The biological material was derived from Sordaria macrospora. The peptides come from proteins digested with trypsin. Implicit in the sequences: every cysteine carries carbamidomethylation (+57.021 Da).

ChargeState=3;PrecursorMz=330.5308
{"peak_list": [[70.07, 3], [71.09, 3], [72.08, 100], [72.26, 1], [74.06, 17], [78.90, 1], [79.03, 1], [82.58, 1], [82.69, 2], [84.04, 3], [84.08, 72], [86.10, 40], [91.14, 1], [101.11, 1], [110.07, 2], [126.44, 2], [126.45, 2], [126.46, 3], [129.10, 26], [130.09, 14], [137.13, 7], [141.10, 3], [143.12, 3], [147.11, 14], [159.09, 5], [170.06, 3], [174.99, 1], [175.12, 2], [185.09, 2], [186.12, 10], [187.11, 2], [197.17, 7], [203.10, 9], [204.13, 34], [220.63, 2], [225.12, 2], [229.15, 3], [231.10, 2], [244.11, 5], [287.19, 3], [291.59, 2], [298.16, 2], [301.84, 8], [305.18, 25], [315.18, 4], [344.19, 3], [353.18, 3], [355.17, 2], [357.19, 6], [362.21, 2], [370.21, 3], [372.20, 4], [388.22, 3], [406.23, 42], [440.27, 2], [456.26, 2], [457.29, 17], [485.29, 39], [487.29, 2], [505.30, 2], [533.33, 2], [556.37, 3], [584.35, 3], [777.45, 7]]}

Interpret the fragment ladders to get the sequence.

Neutral mass 988.571 Da (precursor m/z 330.5308, 3+).

The y series is read from the C-terminus and starts from water plus a proton (19.018):
y1 147.11: +128.09 = K
y2 204.13: +57.02 = G
y3 305.18: +101.05 = T
y4 406.23: +101.05 = T
y5 505.30: +99.07 = V
Last y ion to whole peptide (MH+): 484.28 = an unresolved gap

The b series is read from the N-terminus and starts from a proton (1.007):
b2 315.18: +314.17 = a gap (could be K + W, in either order)
b3 372.20: +57.02 = G
b4 485.29: +113.09 = L/I
b5 584.35: +99.06 = V

That gives [314.17]GLVTTGK; these steps do not settle the rest. Any L could be I.

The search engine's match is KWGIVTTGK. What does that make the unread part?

314.17 = KW (calculated 314.174)
Total: 988.571 Da calculated, 988.571 Da from the precursor.

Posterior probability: 99%
Identified fragments: Imm-V = 72.08, y1++ = 74.06, Imm-K-NH3 = 84.08, Imm-L/I = 86.10, a1 = 101.11, y1-H2O = 129.10, y1-NH3 = 130.09, y1 = 147.11, Imm-W = 159.09, internal TT-H2O = 185.09, y2-H2O = 186.12, y2-NH3 = 187.11, internal TT = 203.10, y2 = 204.13, internal WG = 244.11, a2 = 287.19, b2-NH3 = 298.16, y3 = 305.18, b2 = 315.18, b3-NH3 = 355.17, internal WGI = 357.19, b3 = 372.20, y4-H2O = 388.22, y4 = 406.23, internal WGIV = 456.26, a4 = 457.29, b4 = 485.29, y5-H2O = 487.29, y5 = 505.30, b5 = 584.35